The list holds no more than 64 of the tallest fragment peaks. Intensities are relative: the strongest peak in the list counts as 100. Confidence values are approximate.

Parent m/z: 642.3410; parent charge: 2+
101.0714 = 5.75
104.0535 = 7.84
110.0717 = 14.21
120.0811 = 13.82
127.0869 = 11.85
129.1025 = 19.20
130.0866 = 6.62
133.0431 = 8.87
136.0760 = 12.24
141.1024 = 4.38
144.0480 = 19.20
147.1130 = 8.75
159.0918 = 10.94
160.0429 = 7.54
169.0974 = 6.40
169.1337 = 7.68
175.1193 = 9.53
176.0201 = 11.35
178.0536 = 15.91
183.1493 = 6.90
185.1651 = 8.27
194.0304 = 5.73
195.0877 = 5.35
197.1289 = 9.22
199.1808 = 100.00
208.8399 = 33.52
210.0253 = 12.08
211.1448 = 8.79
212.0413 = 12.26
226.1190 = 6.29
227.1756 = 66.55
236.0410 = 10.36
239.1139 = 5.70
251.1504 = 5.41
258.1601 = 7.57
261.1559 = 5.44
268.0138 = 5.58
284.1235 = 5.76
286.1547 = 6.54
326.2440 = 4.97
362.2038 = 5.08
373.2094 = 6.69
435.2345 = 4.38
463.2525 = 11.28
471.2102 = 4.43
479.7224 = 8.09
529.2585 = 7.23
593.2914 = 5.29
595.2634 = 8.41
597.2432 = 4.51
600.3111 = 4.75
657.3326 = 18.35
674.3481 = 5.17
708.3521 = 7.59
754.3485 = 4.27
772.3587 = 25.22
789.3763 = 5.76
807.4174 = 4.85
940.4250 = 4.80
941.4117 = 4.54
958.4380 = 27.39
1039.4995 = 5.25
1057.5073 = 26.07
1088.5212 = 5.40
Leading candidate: LIVWDGHTTNK
Estimated confidence: secure
Intensity explained: 56%
Explained peaks:
147.1130,y1
261.1559,y2
362.2038,y3
463.2525,y4
600.3111,y5
657.3326,y6
772.3587,y7
958.4380,y8
479.7224,y8++
1057.5073,y9
529.2585,y9++
227.1756,b2
326.2440,b3
129.1025,y1-H2O
130.0866,y1-NH3
754.3485,y7-H2O
940.4250,y8-H2O
941.4117,y8-NH3
471.2102,y8-NH3++
1039.4995,y9-H2O
199.1808,a2
195.0877,internal-GH
239.1139,internal-HT
258.1601,internal-VW-CO
286.1547,internal-VW
110.0717,imm H
159.0918,imm W

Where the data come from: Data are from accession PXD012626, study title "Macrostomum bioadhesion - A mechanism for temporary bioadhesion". Origin (species): Macrostomum lignano. Sample details: strain: DV1; material: tail tissue; extract: deglycosylated. Proteins were cut into peptides with trypsin. Mass spectrometer: Q Exactive. Fragmentation method: HCD.